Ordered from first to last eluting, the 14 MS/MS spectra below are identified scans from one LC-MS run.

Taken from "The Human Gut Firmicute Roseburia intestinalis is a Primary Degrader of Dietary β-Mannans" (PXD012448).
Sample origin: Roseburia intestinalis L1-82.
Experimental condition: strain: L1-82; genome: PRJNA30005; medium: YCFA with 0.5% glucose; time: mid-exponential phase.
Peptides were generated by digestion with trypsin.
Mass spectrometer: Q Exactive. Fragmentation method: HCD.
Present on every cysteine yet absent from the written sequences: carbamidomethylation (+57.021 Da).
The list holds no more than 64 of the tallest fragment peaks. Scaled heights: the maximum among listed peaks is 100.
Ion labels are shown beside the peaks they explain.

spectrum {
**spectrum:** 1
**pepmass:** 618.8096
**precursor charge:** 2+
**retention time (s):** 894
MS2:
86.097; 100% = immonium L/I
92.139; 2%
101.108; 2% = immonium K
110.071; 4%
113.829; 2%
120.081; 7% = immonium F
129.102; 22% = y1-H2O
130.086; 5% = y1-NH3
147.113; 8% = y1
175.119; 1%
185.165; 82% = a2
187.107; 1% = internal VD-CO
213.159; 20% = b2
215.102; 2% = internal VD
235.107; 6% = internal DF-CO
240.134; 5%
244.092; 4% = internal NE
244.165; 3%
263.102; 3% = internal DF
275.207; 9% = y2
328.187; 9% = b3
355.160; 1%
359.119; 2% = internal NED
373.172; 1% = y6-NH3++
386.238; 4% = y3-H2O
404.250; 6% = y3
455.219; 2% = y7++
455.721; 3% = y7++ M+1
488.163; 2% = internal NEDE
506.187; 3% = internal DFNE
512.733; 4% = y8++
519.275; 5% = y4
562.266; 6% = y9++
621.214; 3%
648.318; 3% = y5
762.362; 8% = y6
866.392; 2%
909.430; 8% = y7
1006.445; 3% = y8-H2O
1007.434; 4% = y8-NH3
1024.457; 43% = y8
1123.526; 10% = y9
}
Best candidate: IVDFNEDEKK (almost certain)
Matched intensity: 95%

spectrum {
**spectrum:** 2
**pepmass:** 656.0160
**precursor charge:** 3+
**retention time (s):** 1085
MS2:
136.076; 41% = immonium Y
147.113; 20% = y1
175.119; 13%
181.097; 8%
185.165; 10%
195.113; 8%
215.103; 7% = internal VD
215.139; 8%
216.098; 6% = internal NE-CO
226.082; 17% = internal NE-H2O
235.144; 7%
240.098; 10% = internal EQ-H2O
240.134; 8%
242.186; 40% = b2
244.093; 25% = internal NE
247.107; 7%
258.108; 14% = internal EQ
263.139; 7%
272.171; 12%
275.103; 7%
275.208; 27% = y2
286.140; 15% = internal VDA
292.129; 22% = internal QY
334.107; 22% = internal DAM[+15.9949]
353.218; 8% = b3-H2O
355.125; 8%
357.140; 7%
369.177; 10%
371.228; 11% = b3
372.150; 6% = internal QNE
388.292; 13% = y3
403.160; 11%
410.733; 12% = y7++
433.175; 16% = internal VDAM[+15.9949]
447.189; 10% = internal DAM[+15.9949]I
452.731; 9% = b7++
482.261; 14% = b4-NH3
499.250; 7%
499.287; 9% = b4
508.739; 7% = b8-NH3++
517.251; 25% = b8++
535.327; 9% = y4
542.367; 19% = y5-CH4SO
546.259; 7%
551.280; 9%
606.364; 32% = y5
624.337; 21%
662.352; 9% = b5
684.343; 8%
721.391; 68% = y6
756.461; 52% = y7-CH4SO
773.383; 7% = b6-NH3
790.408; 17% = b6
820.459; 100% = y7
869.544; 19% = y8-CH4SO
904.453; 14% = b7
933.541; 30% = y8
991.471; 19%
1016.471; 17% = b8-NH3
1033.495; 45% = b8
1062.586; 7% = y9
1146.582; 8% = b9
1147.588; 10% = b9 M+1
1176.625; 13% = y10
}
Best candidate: LKEQYQNEIVDAM[+15.9949]IKK (almost certain)
Matched intensity: 81%

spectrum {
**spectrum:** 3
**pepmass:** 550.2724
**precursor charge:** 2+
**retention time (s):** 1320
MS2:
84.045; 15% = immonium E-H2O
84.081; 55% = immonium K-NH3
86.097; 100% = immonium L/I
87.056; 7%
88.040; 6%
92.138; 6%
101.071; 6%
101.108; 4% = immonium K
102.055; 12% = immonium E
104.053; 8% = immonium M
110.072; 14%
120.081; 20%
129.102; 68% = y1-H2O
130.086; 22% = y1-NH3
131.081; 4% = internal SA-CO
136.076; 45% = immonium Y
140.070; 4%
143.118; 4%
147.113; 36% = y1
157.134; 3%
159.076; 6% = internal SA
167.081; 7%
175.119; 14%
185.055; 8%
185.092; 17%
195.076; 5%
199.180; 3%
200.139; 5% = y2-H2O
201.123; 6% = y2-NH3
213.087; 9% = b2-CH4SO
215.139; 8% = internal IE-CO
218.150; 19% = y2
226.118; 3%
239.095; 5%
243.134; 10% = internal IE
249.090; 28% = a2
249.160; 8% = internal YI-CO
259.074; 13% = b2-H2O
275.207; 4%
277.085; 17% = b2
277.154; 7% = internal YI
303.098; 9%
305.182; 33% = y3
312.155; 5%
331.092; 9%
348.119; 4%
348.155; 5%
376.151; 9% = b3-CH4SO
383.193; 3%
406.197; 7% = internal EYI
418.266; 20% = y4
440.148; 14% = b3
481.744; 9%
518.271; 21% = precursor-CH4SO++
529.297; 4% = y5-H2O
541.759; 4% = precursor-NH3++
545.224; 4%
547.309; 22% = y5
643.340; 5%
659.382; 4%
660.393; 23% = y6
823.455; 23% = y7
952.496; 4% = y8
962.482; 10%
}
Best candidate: M[+15.9949]EYIEISAK (almost certain)
Matched intensity: 77%

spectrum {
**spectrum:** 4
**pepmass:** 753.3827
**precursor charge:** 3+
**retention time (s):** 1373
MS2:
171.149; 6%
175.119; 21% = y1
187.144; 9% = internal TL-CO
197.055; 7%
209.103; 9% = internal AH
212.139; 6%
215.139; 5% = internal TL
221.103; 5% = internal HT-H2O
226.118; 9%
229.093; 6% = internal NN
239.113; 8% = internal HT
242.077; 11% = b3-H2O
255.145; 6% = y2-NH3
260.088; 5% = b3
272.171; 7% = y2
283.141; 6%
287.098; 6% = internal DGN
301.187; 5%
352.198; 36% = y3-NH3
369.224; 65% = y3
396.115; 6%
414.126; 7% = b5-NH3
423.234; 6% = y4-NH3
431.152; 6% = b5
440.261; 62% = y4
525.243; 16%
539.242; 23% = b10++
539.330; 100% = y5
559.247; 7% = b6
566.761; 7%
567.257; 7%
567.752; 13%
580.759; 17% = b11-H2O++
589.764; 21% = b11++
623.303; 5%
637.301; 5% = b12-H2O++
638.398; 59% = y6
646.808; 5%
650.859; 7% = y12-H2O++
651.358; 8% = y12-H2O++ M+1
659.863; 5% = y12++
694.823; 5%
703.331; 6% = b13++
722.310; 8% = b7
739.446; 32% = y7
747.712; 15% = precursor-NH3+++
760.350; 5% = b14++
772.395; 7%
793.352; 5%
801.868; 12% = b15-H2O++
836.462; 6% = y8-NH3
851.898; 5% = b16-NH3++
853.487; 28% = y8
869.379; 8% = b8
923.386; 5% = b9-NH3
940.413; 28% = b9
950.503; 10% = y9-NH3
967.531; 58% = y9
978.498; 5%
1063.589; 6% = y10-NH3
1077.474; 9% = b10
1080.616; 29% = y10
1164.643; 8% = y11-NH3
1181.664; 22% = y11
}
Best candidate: GSDGNKYFAHTLNNTVVAPPR (almost certain)
Matched intensity: 87%

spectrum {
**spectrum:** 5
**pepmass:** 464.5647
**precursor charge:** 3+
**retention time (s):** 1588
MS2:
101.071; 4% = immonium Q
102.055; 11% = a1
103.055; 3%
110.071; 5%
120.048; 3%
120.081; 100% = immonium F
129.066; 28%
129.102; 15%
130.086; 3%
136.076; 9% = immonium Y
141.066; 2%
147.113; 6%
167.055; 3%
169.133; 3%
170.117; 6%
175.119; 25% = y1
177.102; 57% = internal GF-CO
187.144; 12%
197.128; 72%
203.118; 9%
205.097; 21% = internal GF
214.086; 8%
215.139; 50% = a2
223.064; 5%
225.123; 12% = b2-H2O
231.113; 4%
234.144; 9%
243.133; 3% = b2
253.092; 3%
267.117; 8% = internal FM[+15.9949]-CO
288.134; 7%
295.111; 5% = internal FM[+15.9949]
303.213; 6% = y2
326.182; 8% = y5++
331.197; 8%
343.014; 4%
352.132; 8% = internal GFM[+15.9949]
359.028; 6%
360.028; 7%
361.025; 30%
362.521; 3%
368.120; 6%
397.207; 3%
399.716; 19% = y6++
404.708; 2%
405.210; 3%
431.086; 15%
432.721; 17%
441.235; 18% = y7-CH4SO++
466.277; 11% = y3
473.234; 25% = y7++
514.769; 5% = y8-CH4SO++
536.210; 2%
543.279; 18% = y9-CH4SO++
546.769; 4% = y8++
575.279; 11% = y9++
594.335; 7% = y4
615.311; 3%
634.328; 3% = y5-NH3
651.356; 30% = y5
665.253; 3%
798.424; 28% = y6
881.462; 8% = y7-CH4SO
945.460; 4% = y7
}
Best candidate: EIGFM[+15.9949]FGQYKR (almost certain)
Matched intensity: 62%

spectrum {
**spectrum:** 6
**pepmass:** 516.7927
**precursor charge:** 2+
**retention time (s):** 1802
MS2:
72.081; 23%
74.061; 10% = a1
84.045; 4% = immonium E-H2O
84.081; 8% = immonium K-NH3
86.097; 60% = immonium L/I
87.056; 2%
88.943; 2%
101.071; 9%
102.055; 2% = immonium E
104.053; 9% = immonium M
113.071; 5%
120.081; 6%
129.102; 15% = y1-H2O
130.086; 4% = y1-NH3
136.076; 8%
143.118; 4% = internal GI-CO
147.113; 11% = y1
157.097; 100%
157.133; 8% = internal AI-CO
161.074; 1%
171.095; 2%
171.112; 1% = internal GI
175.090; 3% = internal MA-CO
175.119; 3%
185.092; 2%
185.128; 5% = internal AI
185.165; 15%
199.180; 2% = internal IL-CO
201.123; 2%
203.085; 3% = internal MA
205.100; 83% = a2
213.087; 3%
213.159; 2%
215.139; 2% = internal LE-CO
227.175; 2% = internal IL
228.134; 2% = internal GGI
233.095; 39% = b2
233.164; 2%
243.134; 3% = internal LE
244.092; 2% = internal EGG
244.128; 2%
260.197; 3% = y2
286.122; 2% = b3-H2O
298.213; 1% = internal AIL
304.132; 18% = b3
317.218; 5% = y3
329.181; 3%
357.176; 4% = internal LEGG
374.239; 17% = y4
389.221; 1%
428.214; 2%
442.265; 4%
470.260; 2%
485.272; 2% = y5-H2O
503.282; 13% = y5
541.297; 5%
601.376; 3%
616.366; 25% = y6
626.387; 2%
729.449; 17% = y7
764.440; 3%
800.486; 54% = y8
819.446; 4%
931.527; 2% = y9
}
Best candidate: TMAILEGGIK (almost certain)
Matched intensity: 67%

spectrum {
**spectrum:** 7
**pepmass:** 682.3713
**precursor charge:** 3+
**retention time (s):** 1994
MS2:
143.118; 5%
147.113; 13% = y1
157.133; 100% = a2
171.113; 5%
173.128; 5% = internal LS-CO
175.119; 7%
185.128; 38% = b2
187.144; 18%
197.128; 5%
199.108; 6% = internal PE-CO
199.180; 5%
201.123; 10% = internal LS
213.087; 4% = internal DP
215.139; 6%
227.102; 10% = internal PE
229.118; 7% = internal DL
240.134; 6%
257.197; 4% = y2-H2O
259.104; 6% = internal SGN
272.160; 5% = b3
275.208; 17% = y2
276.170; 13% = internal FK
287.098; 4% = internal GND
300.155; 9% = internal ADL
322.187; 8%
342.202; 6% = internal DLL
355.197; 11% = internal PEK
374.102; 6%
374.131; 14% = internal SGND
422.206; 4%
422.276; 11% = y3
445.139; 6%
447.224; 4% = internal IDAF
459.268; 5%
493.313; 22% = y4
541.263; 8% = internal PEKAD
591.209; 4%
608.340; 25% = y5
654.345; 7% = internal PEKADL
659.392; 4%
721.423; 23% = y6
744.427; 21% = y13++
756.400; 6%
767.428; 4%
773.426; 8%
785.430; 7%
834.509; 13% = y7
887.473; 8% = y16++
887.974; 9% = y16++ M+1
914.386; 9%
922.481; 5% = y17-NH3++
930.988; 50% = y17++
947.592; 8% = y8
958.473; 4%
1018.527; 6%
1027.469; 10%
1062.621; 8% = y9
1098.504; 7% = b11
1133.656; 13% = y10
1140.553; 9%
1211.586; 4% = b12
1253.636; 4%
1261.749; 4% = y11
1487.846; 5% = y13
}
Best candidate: ALSGNDPEKADLLIDAFKK (almost certain)
Matched intensity: 77%

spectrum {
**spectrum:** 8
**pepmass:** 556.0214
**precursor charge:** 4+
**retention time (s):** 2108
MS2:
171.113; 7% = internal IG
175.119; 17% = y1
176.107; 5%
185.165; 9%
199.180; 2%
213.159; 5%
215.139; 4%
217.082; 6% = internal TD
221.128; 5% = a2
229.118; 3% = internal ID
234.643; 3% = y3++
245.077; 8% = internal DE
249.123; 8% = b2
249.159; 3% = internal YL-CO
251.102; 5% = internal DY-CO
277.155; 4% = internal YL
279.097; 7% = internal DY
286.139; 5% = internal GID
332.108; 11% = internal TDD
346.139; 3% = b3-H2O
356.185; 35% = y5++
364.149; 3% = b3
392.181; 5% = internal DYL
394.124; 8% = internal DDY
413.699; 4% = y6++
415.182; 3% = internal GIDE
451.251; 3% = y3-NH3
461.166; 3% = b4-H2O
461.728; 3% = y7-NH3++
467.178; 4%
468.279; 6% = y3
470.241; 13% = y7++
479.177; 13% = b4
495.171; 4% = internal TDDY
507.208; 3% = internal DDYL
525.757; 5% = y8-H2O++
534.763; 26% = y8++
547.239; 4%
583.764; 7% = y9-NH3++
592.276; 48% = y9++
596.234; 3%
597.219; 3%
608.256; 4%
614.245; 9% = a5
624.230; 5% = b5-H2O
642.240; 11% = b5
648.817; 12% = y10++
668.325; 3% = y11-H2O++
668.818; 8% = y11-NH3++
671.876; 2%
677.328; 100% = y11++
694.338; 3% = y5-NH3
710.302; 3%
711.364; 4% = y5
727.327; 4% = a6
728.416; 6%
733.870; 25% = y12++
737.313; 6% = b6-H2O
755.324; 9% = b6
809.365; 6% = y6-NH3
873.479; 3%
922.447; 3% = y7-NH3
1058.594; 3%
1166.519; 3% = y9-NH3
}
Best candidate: FTDDYLIGIDEIDNEHRR (almost certain)
Matched intensity: 89%

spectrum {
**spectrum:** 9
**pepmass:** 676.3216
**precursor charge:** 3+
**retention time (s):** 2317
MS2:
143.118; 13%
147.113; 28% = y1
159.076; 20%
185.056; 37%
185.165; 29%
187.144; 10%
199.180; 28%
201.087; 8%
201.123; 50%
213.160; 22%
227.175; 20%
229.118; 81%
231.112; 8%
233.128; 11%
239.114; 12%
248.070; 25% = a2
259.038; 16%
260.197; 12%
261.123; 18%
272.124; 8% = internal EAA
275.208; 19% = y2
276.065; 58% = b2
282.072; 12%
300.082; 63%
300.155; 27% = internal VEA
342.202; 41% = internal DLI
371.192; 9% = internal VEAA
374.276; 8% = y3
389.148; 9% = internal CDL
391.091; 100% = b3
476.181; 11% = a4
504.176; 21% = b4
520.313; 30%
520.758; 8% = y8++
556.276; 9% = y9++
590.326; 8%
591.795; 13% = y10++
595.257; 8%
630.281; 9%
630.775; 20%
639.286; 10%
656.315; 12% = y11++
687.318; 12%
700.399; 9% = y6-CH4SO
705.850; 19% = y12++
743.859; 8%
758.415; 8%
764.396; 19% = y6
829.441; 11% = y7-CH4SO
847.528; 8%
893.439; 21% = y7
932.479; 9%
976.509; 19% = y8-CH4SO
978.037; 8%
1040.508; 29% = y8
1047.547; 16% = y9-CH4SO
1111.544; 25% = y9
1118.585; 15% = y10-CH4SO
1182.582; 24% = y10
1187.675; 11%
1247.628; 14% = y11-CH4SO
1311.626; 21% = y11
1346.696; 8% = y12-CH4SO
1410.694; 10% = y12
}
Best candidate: DCDLIVEAAFENM[+15.9949]EVKK (almost certain)
Matched intensity: 52%

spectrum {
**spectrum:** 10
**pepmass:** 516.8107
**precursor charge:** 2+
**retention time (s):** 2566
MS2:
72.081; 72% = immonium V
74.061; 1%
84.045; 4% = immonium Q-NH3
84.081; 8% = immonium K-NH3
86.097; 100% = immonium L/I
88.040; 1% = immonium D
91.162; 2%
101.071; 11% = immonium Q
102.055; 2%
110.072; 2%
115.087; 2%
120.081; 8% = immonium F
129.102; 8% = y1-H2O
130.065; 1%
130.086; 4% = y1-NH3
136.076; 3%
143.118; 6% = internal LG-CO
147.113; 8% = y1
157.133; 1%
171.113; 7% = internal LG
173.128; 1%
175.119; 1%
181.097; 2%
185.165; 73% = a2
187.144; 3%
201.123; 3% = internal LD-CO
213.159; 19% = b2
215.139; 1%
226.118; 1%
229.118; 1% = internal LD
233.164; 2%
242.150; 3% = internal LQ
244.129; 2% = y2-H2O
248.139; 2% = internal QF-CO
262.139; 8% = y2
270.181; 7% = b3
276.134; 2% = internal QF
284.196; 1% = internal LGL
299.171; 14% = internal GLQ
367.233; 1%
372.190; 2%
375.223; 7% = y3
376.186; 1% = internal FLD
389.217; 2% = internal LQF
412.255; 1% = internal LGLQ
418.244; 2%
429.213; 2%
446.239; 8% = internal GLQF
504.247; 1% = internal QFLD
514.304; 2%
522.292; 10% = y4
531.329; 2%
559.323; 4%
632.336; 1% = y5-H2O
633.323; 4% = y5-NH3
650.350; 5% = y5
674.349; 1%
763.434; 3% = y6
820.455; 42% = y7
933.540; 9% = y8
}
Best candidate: VLGLQFLDK (almost certain)
Matched intensity: 92%

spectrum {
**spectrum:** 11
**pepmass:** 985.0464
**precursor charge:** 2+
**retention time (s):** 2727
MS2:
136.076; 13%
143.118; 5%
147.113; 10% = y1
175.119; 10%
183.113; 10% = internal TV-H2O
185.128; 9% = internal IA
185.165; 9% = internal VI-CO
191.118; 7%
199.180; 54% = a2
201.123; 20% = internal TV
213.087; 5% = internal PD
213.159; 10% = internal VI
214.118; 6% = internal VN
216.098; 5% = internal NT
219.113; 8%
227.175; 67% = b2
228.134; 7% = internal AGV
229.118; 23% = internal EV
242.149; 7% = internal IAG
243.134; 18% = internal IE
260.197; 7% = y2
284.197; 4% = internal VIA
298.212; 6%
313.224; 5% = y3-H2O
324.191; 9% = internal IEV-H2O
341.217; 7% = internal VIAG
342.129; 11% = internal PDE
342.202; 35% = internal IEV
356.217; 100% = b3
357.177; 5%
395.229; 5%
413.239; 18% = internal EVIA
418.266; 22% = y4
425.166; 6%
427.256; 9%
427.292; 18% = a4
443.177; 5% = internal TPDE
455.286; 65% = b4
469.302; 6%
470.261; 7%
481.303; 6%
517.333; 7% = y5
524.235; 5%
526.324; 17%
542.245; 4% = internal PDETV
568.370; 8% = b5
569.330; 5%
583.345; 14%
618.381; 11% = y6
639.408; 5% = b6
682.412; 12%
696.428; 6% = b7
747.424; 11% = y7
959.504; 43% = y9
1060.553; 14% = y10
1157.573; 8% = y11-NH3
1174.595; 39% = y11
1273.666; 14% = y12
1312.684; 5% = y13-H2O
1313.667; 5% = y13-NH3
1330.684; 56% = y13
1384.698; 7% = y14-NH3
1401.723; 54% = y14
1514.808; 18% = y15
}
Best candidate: LIEVIAGVNTPDETVSAIK (almost certain)
Matched intensity: 86%

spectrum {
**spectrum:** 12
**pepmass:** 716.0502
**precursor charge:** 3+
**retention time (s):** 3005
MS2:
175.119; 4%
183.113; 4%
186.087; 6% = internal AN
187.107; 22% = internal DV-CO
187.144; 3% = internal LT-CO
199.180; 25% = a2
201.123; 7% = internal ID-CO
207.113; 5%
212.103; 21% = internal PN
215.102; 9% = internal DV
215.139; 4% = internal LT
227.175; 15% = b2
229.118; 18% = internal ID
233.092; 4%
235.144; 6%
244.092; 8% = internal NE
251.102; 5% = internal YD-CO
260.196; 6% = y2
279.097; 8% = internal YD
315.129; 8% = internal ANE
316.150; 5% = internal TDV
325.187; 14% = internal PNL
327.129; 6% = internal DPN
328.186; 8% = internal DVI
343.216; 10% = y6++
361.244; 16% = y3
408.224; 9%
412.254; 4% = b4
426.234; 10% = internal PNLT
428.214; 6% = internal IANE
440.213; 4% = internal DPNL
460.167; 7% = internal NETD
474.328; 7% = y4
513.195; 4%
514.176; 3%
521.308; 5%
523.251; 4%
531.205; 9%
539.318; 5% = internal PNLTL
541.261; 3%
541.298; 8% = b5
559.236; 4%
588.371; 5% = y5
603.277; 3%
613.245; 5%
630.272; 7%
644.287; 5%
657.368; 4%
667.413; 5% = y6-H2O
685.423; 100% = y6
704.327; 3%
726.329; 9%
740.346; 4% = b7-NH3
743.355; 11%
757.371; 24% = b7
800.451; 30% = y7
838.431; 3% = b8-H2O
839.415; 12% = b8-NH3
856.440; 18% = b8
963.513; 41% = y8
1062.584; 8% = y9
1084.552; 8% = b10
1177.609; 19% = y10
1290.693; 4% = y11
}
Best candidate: IIANETDVIDVYDPNLTLK (almost certain)
Matched intensity: 83%

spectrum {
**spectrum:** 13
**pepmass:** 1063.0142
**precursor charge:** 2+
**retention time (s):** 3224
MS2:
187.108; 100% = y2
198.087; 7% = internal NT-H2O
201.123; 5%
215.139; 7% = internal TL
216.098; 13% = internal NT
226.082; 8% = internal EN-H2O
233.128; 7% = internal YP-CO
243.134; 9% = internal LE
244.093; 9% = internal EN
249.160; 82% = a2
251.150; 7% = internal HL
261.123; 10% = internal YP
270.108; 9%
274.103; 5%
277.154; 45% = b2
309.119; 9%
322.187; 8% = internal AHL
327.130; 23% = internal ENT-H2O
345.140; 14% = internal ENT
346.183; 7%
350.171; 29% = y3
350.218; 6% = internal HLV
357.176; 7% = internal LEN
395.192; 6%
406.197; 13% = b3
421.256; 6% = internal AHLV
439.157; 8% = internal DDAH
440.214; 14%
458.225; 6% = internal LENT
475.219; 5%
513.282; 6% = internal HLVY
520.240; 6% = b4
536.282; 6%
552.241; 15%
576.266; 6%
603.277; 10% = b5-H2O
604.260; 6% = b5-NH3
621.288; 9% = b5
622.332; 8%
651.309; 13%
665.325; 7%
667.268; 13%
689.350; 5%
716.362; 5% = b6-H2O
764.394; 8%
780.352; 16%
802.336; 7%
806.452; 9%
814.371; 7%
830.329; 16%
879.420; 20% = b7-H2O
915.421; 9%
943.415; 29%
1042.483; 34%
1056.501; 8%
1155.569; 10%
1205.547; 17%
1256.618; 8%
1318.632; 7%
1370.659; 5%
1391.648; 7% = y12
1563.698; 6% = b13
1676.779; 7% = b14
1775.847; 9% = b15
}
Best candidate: YLENTLYDIDDAHLVYPA (almost certain)
Matched intensity: 62%

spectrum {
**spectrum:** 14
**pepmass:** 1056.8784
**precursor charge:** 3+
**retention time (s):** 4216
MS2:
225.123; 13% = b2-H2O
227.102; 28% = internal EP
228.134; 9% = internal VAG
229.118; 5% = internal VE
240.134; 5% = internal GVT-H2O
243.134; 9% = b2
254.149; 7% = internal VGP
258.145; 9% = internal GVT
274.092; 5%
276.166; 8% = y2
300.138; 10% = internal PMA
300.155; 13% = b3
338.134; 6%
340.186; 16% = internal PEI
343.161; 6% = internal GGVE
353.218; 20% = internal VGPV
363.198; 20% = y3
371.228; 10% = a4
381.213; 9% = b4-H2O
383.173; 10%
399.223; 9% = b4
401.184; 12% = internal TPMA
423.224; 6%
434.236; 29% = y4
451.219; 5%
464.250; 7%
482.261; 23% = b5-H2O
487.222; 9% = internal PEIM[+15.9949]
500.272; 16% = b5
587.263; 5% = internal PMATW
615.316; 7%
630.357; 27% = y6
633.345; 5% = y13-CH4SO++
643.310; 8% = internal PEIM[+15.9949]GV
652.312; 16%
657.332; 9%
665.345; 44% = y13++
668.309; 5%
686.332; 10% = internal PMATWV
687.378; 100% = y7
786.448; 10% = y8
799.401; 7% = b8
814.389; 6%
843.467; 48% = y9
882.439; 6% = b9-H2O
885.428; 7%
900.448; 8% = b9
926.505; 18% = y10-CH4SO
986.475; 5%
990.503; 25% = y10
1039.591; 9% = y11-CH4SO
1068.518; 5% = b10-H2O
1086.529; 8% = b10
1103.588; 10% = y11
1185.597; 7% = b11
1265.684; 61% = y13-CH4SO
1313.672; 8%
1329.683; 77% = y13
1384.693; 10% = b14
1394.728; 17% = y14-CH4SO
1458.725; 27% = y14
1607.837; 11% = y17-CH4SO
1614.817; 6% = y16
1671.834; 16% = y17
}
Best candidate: ELGVTPMATWVAGALGGVEPEIM[+15.9949]GVGPVASTR (almost certain)
Matched intensity: 90%